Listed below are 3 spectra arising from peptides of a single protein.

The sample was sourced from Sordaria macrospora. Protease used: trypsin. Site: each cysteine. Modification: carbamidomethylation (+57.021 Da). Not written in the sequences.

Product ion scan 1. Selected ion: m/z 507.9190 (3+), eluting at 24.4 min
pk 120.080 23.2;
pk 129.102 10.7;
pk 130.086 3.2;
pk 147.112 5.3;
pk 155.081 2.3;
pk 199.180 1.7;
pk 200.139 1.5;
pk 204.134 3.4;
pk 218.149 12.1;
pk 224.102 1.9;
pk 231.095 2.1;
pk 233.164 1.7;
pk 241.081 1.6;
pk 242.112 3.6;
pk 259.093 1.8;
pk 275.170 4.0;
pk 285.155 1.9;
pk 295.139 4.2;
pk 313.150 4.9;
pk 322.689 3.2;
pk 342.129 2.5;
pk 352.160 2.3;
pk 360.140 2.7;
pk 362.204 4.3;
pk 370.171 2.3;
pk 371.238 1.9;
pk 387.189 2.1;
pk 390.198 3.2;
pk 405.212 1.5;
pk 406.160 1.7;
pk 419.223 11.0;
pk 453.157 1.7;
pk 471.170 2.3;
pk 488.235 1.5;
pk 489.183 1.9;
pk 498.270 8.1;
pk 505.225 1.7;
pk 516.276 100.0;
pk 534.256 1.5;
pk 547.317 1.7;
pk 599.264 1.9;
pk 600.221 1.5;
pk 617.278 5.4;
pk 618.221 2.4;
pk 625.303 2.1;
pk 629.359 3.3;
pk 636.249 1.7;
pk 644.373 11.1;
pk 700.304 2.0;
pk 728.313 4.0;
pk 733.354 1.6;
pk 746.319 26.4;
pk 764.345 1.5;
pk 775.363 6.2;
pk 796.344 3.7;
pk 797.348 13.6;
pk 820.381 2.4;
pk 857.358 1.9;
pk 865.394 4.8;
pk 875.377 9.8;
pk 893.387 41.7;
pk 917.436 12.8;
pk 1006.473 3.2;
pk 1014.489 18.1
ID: KEETEEFIPGSAGK
How sure: high
Fragment ions: imm(F) = 120.080; y1-H2O = 129.102; y1-NH3 = 130.086; y1 = 147.112; PG internal = 155.081; y2 = 204.134; PGS-H2O internal = 224.102; ET internal = 231.095; EE-H2O internal = 241.081; PGS internal = 242.112; EE internal = 259.093; y3 = 275.170; PGSA internal = 313.150; EET-H2O internal = 342.129; EET internal = 360.140; y4 = 362.204; PGSAG internal = 370.171; b3 = 387.189; EEF internal = 406.160; y5 = 419.223; b4 = 488.235; EETE internal = 489.183; y6-H2O = 498.270; y6 = 516.276; b5-H2O = 599.264; b5 = 617.278; y7 = 629.359; b6-H2O = 728.313; b6 = 746.319; a7 = 865.394; b7-H2O = 875.377; b7 = 893.387; b8 = 1006.473

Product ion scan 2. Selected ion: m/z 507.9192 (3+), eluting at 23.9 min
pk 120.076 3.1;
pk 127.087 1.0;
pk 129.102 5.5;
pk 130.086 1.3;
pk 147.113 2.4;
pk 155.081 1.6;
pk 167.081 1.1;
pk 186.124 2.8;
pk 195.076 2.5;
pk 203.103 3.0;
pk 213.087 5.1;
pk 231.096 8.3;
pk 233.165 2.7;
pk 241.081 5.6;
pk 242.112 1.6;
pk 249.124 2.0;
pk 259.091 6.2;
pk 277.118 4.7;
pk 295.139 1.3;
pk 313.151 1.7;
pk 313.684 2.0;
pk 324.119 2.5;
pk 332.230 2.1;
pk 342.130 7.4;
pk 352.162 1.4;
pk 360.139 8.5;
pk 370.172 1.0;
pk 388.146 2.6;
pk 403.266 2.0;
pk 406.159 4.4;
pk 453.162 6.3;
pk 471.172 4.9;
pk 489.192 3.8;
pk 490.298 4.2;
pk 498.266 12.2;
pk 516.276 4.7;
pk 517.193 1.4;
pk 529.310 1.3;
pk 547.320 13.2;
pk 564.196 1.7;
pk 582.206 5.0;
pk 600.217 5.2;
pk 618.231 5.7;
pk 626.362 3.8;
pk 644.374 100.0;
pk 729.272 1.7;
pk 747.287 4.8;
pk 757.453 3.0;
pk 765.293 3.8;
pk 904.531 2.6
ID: EETEEFIPGSAGKK
How sure: high
Fragment ions: PG-CO internal = 127.087; y1-H2O = 129.102; y1-NH3 = 130.086; y1 = 147.113; PG internal = 155.081; GK internal = 186.124; a2 = 231.096; b2-H2O = 241.081; PGS internal = 242.112; EF-CO internal = 249.124; b2 = 259.091; EF internal = 277.118; PGSA internal = 313.151; y7-H2O^2 = 313.684; y3 = 332.230; b3-H2O = 342.130; b3 = 360.139; PGSAG internal = 370.172; y4 = 403.266; EEF internal = 406.159; b4-H2O = 471.172; y5 = 490.298; PGSAGK internal = 498.266; y6-H2O = 529.310; y6 = 547.320; b5-H2O = 600.217; b5 = 618.231; y7-H2O = 626.362; y7 = 644.374; b6-H2O = 747.287; y8 = 757.453; b6 = 765.293; y9 = 904.531

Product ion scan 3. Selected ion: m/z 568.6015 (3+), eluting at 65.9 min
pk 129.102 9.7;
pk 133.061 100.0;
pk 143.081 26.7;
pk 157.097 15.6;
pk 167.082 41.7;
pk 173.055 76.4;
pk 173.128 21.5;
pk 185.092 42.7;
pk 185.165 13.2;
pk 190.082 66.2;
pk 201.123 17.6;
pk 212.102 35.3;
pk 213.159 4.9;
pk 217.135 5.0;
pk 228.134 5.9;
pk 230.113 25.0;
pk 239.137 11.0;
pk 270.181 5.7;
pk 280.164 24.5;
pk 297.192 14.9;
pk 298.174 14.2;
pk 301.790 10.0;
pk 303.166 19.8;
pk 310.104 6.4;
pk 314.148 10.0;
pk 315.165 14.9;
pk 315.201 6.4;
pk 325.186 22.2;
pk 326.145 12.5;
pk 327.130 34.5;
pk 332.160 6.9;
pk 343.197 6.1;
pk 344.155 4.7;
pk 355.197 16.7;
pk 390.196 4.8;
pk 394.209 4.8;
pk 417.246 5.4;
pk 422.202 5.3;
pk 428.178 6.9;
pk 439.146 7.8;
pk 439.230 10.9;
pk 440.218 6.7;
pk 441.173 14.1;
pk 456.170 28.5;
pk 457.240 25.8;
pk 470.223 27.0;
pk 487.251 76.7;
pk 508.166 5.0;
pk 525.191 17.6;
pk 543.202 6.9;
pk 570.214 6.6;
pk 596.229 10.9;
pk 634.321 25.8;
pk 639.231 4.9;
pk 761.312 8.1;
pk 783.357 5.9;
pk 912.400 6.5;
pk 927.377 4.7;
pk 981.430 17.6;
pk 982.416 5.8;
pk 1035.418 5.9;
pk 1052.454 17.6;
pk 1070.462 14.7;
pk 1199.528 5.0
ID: AASINPNDESAFPSLGN
How sure: high
Fragment ions: y1 = 133.061; b2 = 143.081; PS-CO internal = 157.097; PS-H2O internal = 167.082; y2-NH3 = 173.055; SI-CO internal = 173.128; PS internal = 185.092; y2 = 190.082; SI internal = 201.123; b3-H2O = 212.102; IN internal = 228.134; b3 = 230.113; PSL-H2O internal = 280.164; PSL internal = 298.174; y3 = 303.166; FPS-H2O internal = 314.148; SIN internal = 315.165; a4 = 315.201; b4-H2O = 325.186; NPN internal = 326.145; PND internal = 327.130; FPS internal = 332.160; b4 = 343.197; PSLG internal = 355.197; y4 = 390.196; b5-H2O = 439.230; b5-NH3 = 440.218; NPND internal = 441.173; PNDE internal = 456.170; b5 = 457.240; y5-NH3 = 470.223; y5 = 487.251; PNDES internal = 543.202; y6 = 634.321; b8 = 783.357; b9 = 912.400; b10-H2O = 981.430; b10-NH3 = 982.416; b11-H2O = 1052.454; b11 = 1070.462; b12-H2O = 1199.528

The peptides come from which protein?
Hyaluronan/mRNA-binding protein domain-containing protein (SMACR_05296, A0A8S8ZNC7).

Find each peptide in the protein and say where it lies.
KEETEEFIPGSAGK (222-235), EETEEFIPGSAGKK (223-236), AASINPNDESAFPSLGN (304-320).

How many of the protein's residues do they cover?
The covered part amounts to 32 of 320 residues (10%).